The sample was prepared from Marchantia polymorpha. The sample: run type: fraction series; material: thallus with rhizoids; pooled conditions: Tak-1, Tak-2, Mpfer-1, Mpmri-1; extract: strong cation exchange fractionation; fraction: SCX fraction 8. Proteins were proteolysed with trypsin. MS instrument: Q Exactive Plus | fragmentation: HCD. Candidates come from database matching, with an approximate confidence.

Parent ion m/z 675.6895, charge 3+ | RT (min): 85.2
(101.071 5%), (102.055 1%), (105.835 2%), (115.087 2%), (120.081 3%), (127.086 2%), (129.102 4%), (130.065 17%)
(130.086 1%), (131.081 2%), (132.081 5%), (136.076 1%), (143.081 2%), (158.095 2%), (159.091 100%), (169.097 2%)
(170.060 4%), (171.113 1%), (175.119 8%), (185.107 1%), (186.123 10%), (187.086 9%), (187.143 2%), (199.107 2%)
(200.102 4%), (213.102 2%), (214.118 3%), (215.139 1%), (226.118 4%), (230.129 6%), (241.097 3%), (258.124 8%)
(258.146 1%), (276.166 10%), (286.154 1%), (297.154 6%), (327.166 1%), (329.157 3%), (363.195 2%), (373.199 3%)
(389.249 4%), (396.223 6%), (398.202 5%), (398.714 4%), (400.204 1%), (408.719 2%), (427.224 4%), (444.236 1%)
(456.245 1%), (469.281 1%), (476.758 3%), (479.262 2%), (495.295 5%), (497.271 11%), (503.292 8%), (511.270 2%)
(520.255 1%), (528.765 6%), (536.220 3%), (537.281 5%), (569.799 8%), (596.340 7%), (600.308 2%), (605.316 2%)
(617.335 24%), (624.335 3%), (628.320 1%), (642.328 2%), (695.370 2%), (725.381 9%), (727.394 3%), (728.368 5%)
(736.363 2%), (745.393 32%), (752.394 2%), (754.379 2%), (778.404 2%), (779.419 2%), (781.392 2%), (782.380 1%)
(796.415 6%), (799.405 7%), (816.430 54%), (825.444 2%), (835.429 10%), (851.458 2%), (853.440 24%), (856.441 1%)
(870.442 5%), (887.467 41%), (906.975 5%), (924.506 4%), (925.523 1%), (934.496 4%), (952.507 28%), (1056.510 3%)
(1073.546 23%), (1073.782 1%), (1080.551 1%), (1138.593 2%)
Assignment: TPQAVVEAGVWAAQNNLTR (0.99)
Elemental formula: C88H141N27O28
Calculated monoisotopic mass: 2024.0439 Da
Intensity explained: 81%
Bonds covered: 17 of 18
Protein: Aminotransferase class I/classII large domain-containing protein (Mp_5g21220, A0AAF6BKP3)
Residues: 267-285
Order not fixed by the main ion series: T1-P2
Peak annotations: {"imm(Q)": 101.071, "imm(E)": 102.055, "int AA-CO": 115.087, "int AA": 143.081, "imm(W)": 159.091, "a2": 171.113, "y1": 175.119, "y3-H2O++": 186.123, "int LT-CO": 187.143, "b2": 199.107, "int QA": 200.102, "int LT": 215.139, "int PQ": 226.118, "int WA-CO": 230.129, "int WA": 258.124, "y2": 276.166, "int VW": 286.154, "int PQA": 297.154, "b3": 327.166, "int WAA": 329.157, "y6++": 373.199, "y3": 389.249, "int PQAV": 396.223, "b4": 398.202, "y7-NH3++": 400.204, "y7++": 408.719, "y8++": 444.236, "b5-H2O": 479.262, "int PQAVV": 495.295, "b5": 497.271, "y4": 503.292, "y9-NH3++": 528.765, "y9++": 537.281, "b6": 596.340, "y5-NH3": 600.308, "y5": 617.335, "int PQAVVE": 624.335, "y12-NH3++": 642.328, "b7": 725.381, "y6-NH3": 728.368, "y6": 745.393, "b8-H2O": 778.404, "b8": 796.415, "y7-NH3": 799.405, "y7": 816.430, "a9": 825.444, "b9-H2O": 835.429, "b9": 853.440, "y8-NH3": 870.442, "y8": 887.467, "b10-H2O": 934.496, "b10": 952.507, "y9-NH3": 1056.510, "y9": 1073.546, "b11": 1138.593}